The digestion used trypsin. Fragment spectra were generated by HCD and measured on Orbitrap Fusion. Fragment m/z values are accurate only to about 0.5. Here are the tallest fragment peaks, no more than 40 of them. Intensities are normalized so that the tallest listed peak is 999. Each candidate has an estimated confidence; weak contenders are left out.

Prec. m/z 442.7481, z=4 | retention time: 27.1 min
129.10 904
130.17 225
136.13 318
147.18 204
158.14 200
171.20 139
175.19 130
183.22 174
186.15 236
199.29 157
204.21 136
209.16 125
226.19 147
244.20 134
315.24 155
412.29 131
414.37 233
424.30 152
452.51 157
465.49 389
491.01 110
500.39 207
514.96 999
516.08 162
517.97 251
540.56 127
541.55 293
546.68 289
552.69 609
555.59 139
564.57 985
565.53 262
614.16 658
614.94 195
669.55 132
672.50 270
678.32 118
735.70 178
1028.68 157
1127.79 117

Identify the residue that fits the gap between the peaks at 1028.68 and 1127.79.
The residue matching the gap of 99.11 is valine (V), residue mass 99.07.

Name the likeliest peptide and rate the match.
{"INADKVVVTRPGGEQGK": "99%"}

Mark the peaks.
- 147.18: y1
- 204.21: y2
- 672.50: y7
- 465.49: y9²⁺
- 1028.68: y10
- 514.96: y10²⁺
- 1127.79: y11
- 564.57: y11²⁺
- 614.16: y12²⁺
- 678.32: y13²⁺
- 452.51: y13³⁺
- 735.70: y14²⁺
- 491.01: y14³⁺
- 552.69: y16³⁺
- 414.37: b4
- 541.55: b16³⁺
- 129.10: y1-H2O
- 186.15: y2-H2O
- 315.24: y3-NH3
- 500.39: y5-H2O
- 555.59: y11-H2O²⁺

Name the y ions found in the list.
y1, y2, y7, y9, y10, y11, y12, y13, y14 and y16.